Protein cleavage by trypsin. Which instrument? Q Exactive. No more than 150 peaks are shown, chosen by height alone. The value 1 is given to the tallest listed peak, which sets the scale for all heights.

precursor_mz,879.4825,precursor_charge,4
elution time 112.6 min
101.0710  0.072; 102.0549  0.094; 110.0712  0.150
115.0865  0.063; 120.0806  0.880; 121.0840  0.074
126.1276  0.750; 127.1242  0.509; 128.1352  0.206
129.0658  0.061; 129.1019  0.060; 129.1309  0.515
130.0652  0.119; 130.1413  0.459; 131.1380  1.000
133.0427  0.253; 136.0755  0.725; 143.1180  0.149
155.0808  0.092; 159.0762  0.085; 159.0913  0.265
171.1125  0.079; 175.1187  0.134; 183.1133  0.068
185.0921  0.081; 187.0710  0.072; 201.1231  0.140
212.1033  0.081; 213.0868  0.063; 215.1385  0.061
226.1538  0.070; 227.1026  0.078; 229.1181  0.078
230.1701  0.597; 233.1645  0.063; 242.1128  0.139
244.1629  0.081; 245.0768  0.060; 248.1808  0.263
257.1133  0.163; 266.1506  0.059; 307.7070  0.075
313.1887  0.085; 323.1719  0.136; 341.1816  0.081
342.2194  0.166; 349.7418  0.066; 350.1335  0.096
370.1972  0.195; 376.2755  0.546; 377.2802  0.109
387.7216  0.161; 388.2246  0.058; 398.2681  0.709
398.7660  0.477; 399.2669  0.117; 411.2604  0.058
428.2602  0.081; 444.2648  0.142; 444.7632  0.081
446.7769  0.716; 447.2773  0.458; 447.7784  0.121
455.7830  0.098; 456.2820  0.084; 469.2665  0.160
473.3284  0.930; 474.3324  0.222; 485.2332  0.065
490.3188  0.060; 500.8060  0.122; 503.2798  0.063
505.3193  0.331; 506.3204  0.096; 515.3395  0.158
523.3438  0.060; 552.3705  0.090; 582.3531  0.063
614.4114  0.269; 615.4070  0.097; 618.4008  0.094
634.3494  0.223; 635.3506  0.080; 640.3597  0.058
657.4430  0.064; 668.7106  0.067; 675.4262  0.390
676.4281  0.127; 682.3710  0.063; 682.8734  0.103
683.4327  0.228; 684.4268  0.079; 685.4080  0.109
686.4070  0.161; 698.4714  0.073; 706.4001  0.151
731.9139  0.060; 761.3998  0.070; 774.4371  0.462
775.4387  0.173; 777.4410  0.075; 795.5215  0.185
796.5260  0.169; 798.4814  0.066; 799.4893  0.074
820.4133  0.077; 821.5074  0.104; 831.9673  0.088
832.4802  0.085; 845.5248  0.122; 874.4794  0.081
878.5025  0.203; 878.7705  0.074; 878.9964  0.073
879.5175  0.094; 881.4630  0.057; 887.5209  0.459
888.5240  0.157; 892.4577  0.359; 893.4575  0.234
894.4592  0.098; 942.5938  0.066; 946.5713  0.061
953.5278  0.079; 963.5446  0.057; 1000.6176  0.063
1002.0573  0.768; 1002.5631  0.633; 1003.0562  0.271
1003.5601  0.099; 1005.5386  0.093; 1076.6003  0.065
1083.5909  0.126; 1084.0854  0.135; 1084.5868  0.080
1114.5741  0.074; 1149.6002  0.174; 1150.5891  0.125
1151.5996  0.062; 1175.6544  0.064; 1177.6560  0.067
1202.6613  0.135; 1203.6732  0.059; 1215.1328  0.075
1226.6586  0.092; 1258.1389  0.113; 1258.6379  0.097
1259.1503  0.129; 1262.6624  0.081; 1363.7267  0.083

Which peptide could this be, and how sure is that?
- [TMT6plex]-ATLVC[Carbamidomethyl]LISDFYPGSVTVVWK[TMT6plex]ADGSTITR	high

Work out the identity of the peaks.
175.12: y1 +R; 634.35: y6; 820.41: y8 +AD; 1177.66: y9 +K[TMT6plex]; 1363.73: y10 +W; 682.37: y10(2+); 731.91: y11(2+) +V; 831.97: y13(2+) +TV; 953.53: y16(2+) +GSV; 1002.06: y17(2+) +P; 1083.59: y18(2+) +Y; 1258.14: y21(2+) +SDF; 515.34: b3 +[TMT6plex]-ATL; 614.41: b4 +V; 774.44: b5 +C[Carbamidomethyl]; 887.52: b6 +L; 1000.62: b7 +I; 1202.66: b9 +SD; 242.11: int. PGS; 341.18: int. PGSV; 350.13: int. SDF; 120.08: Imm-F; 133.04: Imm-C(cam); 136.08: Imm-Y; 159.09: Imm-W; 230.17: tag ion; 126.13: tag reporter; 127.12: tag reporter; 128.14: tag reporter; 129.13: tag reporter; 130.14: tag reporter; 131.14: tag reporter; 121.08: Imm-F+i; 635.35: y6+i; 682.87: y10(2+)+i; 775.44: b5+i; 888.52: b6+i; 1002.56: y17(2+)+i; 1003.06: y17(2+)+2i; 1003.56: y17(2+)+3i; 1084.09: y18(2+)+i; 1084.59: y18(2+)+2i; 1203.67: b9+i; 1258.64: y21(2+)+i; 1259.15: y21(2+)+2i